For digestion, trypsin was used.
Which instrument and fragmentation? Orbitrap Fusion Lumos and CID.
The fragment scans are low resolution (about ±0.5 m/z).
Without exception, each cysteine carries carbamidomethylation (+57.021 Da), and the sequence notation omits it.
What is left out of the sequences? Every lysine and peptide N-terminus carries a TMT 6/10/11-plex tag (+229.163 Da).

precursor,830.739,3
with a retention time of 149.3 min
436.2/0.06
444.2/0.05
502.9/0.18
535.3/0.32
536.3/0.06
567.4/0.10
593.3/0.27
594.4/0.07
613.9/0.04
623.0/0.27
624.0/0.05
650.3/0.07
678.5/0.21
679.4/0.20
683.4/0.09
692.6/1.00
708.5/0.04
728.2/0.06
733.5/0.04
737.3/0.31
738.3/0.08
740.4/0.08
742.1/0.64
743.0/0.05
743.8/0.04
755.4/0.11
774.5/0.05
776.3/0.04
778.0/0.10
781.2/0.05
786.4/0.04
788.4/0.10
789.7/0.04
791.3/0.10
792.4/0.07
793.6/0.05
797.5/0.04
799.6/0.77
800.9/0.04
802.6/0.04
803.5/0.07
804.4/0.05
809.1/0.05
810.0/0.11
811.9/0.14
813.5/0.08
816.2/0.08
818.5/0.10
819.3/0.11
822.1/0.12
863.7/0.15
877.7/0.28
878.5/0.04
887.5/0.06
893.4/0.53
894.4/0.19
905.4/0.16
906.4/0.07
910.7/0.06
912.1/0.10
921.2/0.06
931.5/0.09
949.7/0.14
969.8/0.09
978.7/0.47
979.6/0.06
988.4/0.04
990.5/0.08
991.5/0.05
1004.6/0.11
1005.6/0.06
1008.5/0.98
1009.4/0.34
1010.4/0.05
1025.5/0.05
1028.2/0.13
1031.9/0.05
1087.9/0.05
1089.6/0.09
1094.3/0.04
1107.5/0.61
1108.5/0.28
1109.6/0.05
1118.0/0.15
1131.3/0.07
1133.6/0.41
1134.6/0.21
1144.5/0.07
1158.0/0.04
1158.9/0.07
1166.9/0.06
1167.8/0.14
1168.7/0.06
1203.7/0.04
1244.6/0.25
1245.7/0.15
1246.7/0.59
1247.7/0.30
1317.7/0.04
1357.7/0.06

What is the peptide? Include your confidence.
{"SFEPTNVELHVDGVSDVCTR": 0.99}

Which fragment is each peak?
436.2 (y3) | 502.9 (b7^2+) | 535.3 (y4) | 536.3 (y4 isotope) | 567.4 (y15^3+ or b8^2+) | 593.3 (b3) | 594.4 (b3 isotope) | 623.0 (y11^2+) | 650.3 (y5) | 683.4 (b10-H2O^2+) | 692.6 (b10^2+) | 737.3 (y6) | 738.3 (y6 isotope) | 742.1 (b11^2+) | 799.6 (b12^2+) | 877.7 (b14^2+) | 887.5 (b6-H2O) | 893.4 (y8) | 894.4 (y8 isotope) | 905.4 (b6) | 906.4 (b6 isotope) | 912.1 (b15-H2O^2+) | 921.2 (b15^2+) | 949.7 (y17^2+) | 978.7 (b16^2+) | 990.5 (y9-H2O) | 991.5 (y9-H2O isotope) | 1004.6 (b7) | 1005.6 (b7 isotope) | 1008.5 (y9) | 1009.4 (y9 isotope) | 1028.2 (b17^2+) | 1107.5 (y10) | 1108.5 (y10 isotope) | 1133.6 (b8) | 1134.6 (b8 isotope) | 1244.6 (y11) | 1245.7 (y11 isotope) | 1246.7 (b9) | 1247.7 (b9 isotope) | 1357.7 (y12)